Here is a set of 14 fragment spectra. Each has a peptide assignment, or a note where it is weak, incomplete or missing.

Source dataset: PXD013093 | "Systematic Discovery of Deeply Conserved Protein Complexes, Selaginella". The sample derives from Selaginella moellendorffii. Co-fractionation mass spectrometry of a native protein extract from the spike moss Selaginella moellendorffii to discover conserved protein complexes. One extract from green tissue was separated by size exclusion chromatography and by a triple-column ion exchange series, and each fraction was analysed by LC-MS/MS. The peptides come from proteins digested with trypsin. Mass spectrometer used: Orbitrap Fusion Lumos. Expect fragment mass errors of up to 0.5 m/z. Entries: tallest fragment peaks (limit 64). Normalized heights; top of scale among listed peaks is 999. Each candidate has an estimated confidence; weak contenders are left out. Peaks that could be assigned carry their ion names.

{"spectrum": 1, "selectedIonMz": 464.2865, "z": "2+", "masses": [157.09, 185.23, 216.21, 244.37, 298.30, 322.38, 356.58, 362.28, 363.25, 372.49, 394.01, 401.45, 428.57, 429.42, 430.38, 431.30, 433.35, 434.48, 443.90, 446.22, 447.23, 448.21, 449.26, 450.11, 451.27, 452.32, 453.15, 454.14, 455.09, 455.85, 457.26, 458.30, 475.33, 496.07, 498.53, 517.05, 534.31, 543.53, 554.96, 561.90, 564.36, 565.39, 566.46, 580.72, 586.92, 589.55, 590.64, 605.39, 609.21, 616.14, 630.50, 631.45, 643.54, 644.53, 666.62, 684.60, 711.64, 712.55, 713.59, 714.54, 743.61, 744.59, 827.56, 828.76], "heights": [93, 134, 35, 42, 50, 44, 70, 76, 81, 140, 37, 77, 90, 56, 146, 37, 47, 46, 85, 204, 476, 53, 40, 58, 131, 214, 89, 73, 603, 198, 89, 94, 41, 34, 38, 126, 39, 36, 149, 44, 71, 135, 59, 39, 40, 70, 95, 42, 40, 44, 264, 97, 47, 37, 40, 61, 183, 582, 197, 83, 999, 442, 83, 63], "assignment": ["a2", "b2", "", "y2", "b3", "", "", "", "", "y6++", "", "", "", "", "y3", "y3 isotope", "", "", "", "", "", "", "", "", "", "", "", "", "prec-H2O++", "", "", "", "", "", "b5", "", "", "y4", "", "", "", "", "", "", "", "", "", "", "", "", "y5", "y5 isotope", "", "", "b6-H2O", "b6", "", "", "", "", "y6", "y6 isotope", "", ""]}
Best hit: AILSLWPK
Estimated confidence: 80%
Other contenders: none

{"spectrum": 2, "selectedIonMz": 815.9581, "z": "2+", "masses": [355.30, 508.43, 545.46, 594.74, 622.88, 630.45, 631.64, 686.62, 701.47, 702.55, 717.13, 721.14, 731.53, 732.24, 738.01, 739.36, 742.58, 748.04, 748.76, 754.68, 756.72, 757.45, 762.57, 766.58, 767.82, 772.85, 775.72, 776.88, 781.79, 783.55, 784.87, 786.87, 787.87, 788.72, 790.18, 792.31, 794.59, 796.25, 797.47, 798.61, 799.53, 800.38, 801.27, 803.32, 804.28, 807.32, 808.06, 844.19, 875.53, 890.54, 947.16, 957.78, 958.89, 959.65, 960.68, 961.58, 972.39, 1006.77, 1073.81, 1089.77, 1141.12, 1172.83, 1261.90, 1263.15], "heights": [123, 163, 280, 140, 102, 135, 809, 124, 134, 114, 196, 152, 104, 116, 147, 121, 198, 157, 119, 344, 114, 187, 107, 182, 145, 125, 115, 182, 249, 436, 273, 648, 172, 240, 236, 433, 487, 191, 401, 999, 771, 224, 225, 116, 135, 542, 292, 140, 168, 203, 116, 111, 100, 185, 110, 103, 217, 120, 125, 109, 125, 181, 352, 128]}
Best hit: unassigned

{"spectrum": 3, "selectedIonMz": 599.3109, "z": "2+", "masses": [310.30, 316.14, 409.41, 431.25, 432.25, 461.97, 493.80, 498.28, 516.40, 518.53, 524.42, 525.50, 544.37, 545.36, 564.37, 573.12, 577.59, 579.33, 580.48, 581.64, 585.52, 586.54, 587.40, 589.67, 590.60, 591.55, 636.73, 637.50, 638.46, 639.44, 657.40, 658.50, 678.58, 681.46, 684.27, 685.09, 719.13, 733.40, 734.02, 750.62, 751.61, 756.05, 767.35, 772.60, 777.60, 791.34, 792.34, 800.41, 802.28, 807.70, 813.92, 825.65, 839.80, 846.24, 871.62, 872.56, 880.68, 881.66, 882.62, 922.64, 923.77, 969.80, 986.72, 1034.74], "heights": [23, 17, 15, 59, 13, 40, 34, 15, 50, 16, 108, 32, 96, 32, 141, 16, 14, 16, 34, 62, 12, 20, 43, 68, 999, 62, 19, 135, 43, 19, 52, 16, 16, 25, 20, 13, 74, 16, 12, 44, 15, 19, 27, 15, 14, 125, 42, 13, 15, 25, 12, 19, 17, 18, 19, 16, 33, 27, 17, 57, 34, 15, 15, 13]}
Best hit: unassigned

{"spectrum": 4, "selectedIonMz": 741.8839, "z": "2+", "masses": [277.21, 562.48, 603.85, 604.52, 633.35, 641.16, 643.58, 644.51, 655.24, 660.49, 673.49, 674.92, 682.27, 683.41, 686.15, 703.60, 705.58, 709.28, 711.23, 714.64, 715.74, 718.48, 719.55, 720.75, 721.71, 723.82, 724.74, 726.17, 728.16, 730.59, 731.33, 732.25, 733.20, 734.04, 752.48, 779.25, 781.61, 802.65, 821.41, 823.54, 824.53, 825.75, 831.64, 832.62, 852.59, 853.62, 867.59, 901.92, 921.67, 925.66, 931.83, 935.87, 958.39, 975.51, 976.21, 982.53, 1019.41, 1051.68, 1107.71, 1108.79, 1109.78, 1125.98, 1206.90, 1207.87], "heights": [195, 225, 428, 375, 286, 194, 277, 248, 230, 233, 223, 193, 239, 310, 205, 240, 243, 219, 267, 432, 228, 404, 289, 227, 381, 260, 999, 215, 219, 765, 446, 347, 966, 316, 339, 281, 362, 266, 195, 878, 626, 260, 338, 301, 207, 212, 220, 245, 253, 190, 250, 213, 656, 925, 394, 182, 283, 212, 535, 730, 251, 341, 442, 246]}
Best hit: not identified

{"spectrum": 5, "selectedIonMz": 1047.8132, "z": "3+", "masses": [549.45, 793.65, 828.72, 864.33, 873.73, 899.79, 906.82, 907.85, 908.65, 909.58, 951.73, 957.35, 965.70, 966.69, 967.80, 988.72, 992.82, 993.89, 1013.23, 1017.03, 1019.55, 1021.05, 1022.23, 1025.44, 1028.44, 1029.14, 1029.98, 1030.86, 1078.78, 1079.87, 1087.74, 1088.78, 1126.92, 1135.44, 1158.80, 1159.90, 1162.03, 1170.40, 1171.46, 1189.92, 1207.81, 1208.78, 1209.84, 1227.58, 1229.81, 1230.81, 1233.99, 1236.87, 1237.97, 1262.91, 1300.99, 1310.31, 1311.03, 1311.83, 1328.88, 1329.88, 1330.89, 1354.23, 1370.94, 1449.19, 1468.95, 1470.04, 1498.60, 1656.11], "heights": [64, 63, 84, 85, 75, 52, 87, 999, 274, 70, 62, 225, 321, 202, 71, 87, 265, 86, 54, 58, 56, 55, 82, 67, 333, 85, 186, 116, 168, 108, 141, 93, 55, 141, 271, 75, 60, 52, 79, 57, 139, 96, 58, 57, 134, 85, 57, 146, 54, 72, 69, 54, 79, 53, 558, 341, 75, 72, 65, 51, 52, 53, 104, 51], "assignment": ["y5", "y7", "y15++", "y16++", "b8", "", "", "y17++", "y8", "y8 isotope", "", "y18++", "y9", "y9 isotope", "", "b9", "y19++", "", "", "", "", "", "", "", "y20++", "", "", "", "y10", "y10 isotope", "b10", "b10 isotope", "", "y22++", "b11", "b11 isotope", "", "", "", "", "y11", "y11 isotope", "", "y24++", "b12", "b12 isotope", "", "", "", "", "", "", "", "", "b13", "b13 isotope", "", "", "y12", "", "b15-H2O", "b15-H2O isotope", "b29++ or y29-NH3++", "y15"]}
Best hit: EVEDSELADVAAVSAGNNYEIGDMIAEAMK
Estimated confidence: 99%
Other contenders: none
Formula: C131H209N33O52S2 | Precursor error: +0.4 ppm | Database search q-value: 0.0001

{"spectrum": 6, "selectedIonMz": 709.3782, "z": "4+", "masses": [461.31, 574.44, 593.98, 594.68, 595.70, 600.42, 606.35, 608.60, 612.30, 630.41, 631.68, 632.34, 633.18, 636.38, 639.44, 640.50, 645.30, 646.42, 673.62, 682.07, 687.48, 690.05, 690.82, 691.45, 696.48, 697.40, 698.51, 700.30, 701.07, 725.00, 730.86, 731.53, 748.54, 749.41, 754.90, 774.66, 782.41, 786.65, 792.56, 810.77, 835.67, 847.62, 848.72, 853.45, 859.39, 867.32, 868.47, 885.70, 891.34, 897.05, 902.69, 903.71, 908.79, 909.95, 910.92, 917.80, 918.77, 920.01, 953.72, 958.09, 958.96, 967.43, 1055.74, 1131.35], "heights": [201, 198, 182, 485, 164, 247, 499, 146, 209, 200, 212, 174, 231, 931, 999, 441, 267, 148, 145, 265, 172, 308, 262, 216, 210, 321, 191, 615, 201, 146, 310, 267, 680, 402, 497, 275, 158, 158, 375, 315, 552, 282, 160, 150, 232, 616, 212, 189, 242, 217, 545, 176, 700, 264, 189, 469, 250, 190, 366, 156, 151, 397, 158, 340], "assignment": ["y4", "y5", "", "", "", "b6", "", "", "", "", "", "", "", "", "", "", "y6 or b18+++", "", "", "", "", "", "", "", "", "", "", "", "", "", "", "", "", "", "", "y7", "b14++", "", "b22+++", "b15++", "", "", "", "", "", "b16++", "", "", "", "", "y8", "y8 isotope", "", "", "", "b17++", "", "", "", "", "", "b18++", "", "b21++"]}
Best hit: ATALKDEHILDQLNGLTVQEALEANK
Estimated confidence: 90%
Other contenders: none
Formula: C122H204N34O43 | Precursor error: +0.5 ppm | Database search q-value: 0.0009

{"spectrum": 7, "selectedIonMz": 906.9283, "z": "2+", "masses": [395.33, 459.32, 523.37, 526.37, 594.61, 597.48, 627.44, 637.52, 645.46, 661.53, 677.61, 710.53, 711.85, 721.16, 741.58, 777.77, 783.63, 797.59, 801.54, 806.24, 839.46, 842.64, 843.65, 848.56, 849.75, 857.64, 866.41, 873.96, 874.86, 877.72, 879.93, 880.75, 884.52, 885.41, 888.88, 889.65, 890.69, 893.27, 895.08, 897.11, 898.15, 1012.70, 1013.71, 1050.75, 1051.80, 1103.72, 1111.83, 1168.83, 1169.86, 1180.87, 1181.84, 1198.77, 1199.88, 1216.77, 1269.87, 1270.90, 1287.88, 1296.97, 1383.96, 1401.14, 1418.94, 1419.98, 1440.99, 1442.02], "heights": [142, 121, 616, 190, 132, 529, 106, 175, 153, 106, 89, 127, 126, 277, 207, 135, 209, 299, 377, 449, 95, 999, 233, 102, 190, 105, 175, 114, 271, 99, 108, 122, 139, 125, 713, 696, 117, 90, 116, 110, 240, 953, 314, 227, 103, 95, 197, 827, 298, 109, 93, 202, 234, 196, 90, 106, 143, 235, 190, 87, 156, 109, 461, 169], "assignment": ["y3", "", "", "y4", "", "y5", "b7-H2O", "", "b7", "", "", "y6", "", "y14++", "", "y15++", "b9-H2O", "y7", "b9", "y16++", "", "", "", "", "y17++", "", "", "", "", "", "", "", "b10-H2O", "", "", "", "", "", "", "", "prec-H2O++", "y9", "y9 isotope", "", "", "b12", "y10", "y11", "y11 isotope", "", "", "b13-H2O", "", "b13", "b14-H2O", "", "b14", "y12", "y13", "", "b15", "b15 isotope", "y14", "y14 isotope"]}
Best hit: DSGIGSQGVTNSIAMM(+15.99)TK
Estimated confidence: 85%
Other contenders: DSGIGSQGVTNSIAM(+15.99)MTK (10%)
Too few site-determining ions to place the modification firmly.
Formula: C72H125N21O29S2 | Precursor error: +1.5 ppm | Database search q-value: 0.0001

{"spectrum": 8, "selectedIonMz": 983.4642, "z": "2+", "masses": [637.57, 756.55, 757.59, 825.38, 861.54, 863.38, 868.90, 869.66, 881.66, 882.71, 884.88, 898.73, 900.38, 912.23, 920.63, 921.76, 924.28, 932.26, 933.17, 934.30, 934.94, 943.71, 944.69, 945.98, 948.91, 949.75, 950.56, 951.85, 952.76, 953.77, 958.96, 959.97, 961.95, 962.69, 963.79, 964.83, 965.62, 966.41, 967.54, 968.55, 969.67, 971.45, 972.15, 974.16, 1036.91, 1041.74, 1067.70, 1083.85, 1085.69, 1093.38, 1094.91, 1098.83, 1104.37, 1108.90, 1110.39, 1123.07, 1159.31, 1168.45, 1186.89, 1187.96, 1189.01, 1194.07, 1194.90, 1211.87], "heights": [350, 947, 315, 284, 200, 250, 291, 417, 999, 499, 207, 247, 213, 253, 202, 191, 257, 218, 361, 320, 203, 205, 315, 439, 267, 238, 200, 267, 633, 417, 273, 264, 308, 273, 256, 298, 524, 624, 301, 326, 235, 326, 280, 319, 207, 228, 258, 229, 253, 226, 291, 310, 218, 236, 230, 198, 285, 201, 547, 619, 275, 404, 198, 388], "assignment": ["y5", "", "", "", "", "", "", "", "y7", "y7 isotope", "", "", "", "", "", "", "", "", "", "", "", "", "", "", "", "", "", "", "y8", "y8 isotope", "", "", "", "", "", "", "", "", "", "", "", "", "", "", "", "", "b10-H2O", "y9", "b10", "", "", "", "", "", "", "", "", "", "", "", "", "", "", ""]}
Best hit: SGVFSEEFMAPFPHVER
Estimated confidence: 90%
Other contenders: none
Formula: C90H128N22O26S | Precursor error: +2.4 ppm | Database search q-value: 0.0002

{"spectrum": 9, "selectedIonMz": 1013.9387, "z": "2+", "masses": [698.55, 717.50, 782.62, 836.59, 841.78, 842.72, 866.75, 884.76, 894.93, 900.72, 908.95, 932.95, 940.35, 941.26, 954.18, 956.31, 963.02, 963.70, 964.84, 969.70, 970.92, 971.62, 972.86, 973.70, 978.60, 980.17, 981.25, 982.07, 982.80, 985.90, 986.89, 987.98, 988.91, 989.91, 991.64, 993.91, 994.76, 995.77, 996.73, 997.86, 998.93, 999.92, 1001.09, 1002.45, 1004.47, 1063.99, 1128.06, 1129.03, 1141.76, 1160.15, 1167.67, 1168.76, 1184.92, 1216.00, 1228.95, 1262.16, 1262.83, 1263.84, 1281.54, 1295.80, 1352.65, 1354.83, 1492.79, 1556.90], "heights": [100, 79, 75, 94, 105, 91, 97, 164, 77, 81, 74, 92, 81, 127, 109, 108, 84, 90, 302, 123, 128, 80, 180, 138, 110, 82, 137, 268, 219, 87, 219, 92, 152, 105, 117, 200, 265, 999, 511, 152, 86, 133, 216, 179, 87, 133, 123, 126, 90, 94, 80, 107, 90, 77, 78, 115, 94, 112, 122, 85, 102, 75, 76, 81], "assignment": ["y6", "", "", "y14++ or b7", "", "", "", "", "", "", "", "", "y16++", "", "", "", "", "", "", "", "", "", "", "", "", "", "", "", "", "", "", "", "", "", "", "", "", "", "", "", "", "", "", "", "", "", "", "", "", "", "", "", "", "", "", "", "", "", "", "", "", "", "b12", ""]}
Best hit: FHADFM(+15.99)AQYSDYSVSSR
Estimated confidence: 90%
Other contenders: none
Formula: C89H123N23O30S | Precursor error: +5.0 ppm | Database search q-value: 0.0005

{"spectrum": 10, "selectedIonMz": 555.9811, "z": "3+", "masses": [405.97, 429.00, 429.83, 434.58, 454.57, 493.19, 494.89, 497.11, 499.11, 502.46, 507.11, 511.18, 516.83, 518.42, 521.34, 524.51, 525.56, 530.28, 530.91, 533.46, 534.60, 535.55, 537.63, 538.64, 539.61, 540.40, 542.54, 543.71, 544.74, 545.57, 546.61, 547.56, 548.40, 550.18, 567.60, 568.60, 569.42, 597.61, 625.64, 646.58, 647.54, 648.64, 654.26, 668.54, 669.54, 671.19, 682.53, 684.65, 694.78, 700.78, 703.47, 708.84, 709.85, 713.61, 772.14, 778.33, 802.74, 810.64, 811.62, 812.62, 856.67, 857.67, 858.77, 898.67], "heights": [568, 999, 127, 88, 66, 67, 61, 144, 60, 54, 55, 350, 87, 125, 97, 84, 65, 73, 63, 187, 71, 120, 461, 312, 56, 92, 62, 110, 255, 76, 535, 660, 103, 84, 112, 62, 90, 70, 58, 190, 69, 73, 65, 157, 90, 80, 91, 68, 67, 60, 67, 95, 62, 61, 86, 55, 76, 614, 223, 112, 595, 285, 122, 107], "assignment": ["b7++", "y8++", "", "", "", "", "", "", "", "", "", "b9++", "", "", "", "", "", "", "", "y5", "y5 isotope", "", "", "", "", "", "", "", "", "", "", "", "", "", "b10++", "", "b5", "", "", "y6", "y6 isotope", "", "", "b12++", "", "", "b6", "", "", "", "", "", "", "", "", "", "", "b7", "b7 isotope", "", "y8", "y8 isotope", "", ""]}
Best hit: RPVTDLQPLIDSGVR
Estimated confidence: 95%
Other contenders: none
Formula: C72H124N22O23 | Precursor error: +0.3 ppm | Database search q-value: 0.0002

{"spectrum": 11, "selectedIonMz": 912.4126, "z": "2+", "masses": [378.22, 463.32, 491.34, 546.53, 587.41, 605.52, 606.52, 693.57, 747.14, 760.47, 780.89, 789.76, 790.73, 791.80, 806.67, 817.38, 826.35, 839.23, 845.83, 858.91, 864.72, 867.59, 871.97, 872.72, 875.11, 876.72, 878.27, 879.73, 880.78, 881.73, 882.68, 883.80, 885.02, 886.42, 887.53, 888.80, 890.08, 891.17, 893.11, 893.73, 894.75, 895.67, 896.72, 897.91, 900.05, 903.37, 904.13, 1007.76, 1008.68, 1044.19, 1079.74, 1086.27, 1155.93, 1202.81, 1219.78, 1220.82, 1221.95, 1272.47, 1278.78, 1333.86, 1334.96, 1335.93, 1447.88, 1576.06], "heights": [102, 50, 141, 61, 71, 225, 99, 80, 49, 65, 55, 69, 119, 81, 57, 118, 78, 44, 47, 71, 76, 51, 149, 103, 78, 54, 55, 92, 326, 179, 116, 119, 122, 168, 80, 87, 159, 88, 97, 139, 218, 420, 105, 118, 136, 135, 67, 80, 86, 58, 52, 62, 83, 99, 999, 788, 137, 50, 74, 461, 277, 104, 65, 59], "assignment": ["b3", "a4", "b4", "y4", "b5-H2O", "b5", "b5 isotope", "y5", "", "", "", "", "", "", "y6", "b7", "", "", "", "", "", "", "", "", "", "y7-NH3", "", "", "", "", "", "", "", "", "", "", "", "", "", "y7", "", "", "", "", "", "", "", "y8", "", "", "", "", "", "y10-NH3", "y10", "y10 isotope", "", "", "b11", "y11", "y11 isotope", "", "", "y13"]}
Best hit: TM(+15.99)EINPDNSIM(+15.99)EELR
Estimated confidence: 99%
Other contenders: none
Formula: C73H122N20O30S2 | Precursor error: +1.6 ppm | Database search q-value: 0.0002

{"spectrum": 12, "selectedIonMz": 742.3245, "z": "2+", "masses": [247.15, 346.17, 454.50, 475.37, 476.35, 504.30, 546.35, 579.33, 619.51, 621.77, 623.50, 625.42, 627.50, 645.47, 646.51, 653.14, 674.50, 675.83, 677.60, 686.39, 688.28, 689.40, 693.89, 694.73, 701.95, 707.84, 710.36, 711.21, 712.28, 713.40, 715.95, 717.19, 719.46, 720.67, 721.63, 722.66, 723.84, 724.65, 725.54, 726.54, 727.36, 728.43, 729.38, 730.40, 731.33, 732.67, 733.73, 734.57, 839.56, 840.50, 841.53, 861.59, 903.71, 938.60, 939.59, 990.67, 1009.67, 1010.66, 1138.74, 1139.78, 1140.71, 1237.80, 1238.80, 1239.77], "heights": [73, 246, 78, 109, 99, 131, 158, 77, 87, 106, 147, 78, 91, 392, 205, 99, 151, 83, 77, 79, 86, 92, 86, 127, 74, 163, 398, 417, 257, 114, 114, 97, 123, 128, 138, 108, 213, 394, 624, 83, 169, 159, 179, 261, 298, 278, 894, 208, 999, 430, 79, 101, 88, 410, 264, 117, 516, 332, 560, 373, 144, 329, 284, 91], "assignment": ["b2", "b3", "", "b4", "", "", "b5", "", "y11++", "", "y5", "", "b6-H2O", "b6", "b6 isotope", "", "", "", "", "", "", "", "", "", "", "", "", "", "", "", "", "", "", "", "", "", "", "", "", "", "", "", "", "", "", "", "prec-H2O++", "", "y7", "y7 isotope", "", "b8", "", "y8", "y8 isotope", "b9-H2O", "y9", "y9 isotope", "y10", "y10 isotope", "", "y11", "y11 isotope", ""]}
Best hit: M(+15.99)VVEAVTDM(+15.99)GEDR
Estimated confidence: 99%
Other contenders: none
Formula: C58H98N16O25S2 | Precursor error: +0.9 ppm | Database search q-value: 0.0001

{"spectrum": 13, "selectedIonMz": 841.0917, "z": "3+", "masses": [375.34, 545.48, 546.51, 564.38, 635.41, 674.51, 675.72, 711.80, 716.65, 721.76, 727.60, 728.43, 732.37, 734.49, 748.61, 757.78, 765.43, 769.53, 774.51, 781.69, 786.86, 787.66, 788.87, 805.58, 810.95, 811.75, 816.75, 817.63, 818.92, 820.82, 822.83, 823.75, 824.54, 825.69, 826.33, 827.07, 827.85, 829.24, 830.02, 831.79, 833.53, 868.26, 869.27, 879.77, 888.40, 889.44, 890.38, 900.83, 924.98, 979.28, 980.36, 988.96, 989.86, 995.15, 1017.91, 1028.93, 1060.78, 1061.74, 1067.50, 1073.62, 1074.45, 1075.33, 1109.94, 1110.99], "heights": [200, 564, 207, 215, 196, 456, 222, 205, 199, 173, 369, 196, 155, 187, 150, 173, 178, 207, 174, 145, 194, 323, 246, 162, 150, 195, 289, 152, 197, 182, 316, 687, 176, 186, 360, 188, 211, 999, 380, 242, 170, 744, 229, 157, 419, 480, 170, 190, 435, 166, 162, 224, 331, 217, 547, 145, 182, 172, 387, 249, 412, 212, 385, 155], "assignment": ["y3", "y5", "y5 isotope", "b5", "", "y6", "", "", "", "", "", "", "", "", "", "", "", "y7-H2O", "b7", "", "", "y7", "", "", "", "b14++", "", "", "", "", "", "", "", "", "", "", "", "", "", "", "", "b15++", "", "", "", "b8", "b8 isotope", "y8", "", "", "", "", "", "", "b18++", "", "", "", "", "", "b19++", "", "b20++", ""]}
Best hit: M(+15.99)SSLEPIDYEQIAQLLEGLAER
Estimated confidence: 90%
Other contenders: none
Formula: C109H177N27O39S | Precursor error: +4.6 ppm | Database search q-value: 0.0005

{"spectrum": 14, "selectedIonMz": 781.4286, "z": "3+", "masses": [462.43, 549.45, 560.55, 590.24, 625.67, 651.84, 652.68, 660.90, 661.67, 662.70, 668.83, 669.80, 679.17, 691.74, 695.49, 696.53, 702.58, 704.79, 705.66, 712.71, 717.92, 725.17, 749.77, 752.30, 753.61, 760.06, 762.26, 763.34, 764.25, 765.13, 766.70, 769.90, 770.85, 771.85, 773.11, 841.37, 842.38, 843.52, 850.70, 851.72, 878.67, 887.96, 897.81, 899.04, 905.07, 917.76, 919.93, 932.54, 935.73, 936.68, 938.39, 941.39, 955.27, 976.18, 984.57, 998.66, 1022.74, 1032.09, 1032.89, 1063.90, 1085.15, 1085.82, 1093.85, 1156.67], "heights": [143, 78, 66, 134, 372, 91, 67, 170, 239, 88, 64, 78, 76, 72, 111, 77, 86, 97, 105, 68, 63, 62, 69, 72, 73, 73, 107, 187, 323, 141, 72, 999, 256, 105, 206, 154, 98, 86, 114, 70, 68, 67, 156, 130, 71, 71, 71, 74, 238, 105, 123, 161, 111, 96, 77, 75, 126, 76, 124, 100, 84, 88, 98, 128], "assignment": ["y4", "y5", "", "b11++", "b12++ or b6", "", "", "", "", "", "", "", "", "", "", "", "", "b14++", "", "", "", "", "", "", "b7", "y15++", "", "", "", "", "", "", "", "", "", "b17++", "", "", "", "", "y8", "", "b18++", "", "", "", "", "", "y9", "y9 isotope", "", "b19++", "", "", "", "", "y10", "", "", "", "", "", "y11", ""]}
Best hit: QAQALLQALQLAASGTDISSLSR
Estimated confidence: 90%
Other contenders: none
Formula: C99H172N30O35 | Precursor error: +1.6 ppm | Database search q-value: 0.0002